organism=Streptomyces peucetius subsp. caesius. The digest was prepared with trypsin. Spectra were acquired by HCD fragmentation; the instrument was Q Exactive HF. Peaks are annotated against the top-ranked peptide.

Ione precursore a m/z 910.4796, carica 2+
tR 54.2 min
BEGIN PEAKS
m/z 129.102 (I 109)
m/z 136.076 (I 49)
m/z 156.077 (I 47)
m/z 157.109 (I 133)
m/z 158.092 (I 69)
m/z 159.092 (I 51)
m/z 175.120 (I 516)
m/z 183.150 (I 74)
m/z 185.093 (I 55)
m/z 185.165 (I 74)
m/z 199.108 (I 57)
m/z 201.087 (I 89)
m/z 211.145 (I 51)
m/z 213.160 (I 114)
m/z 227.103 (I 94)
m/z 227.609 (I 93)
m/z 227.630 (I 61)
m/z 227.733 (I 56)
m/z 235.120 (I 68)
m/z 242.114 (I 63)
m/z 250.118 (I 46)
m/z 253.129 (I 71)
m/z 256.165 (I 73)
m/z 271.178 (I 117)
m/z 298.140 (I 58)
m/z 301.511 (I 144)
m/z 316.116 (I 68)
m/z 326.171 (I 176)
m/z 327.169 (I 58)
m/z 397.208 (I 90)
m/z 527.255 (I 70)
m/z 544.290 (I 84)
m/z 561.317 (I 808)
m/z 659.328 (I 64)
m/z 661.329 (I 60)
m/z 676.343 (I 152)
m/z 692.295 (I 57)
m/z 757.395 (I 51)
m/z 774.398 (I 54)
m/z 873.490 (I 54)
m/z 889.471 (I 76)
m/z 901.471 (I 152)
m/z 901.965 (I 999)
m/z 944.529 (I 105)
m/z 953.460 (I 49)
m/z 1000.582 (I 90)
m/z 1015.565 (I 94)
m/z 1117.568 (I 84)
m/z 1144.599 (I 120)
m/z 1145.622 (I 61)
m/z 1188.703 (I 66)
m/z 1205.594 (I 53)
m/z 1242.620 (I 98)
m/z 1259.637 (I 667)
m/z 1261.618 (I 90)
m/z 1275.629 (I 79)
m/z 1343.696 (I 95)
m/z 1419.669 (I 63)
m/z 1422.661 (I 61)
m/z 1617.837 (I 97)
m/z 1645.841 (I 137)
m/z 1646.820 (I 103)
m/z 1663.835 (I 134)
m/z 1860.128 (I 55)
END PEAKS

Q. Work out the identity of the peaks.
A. 157.109 y1-H2O, 158.092 y1-NH3, 175.120 y1, 201.087 int. AE, 256.165 int. LAA, 271.178 y2-NH3, 544.290 y4-NH3, 561.317 y4, 659.328 y5-NH3, 676.343 y5, 873.490 b9, 901.471 prec-H2O^2, 901.965 prec-NH3^2, 944.529 b10, 1015.565 b11, 1117.568 y10, 1144.599 b12, 1242.620 b13-NH3, 1259.637 b13, 1275.629 y12, 1419.669 b14, 1617.837 a16, 1645.841 b16, 1646.820 y16-NH3, 1663.835 y16

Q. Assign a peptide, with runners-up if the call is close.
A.
* RGLAFASGLAAEDC(cam)LLR (prob. 0.99)

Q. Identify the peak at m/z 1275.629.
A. The signal at m/z 1275.629 corresponds to y12, namely the last 12 residues (ASGLAAEDCLLR), charge 1+.

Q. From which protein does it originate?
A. Cystathionine gamma-synthase (OGH68_23175, A0ABY6ID04), residues 75 to 91.

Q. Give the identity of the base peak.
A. m/z: 901.965 | Ion: prec-NH3^2 | Description: the whole peptide after loss of ammonia

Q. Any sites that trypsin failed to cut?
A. Count: 1. Location: after R1.